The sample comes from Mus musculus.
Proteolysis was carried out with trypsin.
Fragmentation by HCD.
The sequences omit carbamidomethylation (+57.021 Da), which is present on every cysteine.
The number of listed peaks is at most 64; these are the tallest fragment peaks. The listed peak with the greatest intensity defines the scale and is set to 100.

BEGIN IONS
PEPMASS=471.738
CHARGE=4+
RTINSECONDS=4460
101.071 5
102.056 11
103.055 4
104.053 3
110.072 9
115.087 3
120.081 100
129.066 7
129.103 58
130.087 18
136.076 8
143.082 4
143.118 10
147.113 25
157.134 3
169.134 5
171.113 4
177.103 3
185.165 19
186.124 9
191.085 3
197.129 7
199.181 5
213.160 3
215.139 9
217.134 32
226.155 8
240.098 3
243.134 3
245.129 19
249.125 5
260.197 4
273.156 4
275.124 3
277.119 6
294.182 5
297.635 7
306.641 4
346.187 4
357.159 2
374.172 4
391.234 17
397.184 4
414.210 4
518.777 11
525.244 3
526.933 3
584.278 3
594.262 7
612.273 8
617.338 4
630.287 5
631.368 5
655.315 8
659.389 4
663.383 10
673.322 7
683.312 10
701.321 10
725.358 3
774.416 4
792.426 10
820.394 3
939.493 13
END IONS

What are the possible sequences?
EERQSAFPFESGKPFK
ID confidence: very high
Also possible: none found

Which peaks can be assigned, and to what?
147.113: y1
294.182: y2
391.234: y3
663.383: y6
792.426: y7
939.493: y8
518.777: y9++
346.187: y9+++
630.287: b5
701.321: b6
683.312: b12++
129.103: y1-H2O
130.087: y1-NH3
774.416: y7-H2O
397.184: b3-H2O
525.244: b4-H2O
612.273: b5-H2O
306.641: b5-H2O++
102.056: a1
186.124: int(GK)
217.134: int(FP-CO)
226.155: int(KP)
245.129: int(FP)
249.125: int(FE-CO)
273.156: int(SGK)
277.119: int(FE)
374.172: int(PFE)
414.210: int(ERQ)
101.071: imm Q
120.081: imm F

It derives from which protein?
Galectin-3 (Lgals3, P16110), residues 198 to 213.

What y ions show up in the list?
y1, y2, y3, y6, y7, y8 and y9.

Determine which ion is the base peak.
That peak, m/z 120.081, is imm F: the immonium ion of phenylalanine.